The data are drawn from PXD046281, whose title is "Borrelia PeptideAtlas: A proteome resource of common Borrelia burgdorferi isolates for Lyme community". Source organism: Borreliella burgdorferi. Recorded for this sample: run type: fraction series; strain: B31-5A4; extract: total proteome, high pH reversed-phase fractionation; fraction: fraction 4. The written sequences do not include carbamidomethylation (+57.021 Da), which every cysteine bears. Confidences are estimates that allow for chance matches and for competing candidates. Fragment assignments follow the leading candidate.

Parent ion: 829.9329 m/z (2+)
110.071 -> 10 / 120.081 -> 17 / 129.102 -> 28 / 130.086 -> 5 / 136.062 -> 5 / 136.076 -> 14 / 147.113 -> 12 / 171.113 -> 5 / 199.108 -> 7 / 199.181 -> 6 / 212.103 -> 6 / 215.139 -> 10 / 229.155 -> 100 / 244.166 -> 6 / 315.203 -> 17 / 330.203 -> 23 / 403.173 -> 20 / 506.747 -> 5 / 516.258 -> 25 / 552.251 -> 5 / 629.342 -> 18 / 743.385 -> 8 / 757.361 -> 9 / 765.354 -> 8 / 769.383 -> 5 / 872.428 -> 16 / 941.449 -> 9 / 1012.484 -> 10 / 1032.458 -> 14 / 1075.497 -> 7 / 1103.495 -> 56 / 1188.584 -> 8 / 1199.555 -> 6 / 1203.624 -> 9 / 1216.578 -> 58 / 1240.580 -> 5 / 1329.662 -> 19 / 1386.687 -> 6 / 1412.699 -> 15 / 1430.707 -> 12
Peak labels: no ion series assigned
Best match: no peptide assigned